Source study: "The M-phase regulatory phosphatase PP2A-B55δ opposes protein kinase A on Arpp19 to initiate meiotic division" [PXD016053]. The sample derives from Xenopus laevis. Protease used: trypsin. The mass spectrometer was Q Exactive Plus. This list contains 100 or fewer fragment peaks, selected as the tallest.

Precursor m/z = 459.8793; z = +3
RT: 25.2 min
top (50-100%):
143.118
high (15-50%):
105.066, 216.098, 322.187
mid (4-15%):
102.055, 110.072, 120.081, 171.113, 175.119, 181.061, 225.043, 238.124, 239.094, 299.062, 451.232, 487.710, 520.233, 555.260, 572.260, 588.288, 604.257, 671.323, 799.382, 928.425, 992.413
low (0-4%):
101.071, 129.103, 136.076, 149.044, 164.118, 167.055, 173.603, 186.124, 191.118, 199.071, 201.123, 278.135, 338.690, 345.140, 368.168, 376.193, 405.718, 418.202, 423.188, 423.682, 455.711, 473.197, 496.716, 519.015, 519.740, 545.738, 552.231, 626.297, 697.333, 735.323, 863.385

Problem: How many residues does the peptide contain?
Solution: 11 residues in total.

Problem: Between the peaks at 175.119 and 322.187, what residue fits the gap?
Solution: The separation is 147.068, consistent with phenylalanine (F) at residue mass 147.068.

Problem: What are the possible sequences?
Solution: GISQEQM(+15.99)HEFR
How sure: confident
Also possible: n/a

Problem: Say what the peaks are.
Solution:
101.071,imm. Q
102.055,imm. E
110.072,imm. H
120.081,imm. F
143.118,a2
171.113,b2
175.119,y1
201.123,int(IS)
216.098,int(SQ)
322.187,y2
345.140,int(SQE)
368.168,y5^2
423.188,y6-H2O^2
423.682,y6-NH3^2
451.232,y3
473.197,int(SQEQ)
487.710,y7-H2O^2
496.716,y7^2
552.231,y8-NH3^2
572.260,y9-CH4SO^2
588.288,y4
604.257,y9^2
671.323,y5-CH4SO
735.323,y5
799.382,y6-CH4SO
863.385,y6
928.425,y7-CH4SO
992.413,y7

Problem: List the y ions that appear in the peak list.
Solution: y1, y2, y3, y4, y5, y6, y7 and y9.

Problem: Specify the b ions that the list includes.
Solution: b2.